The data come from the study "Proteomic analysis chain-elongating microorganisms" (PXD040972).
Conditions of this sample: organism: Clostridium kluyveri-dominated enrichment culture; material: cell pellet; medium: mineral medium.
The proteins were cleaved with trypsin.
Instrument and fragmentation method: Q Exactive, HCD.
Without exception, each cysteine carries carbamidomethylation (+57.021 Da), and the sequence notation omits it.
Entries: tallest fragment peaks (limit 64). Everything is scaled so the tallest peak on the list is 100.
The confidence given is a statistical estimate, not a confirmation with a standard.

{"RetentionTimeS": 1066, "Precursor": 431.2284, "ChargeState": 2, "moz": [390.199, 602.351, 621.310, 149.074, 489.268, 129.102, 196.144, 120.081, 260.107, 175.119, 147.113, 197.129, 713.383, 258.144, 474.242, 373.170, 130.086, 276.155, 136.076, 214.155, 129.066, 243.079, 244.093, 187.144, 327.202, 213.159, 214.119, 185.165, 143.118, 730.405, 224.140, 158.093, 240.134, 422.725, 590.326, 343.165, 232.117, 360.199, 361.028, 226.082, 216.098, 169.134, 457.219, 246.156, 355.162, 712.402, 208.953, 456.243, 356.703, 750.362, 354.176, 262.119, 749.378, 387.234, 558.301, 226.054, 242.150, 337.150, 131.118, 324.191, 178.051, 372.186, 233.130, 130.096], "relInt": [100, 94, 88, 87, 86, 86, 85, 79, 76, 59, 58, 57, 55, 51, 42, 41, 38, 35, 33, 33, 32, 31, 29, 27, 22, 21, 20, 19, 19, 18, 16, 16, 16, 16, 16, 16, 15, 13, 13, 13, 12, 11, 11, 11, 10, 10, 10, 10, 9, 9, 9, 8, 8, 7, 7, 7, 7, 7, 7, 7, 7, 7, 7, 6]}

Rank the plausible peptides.
MQIVNEK (prob. 99%)

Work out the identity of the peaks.
y3 390.199; y5 602.351; y4 489.268; y1-H2O 129.102; b2 260.107; y1 147.113; y6-NH3 713.383; y2-H2O 258.144; y3-NH3 373.170; y1-NH3 130.086; y2 276.155; b2-NH3 243.079; internal-IVN 327.202; y6 730.405; y6-H2O 712.402; internal-IVNE 456.243; y6-H2O^2 356.703; y3-H2O 372.186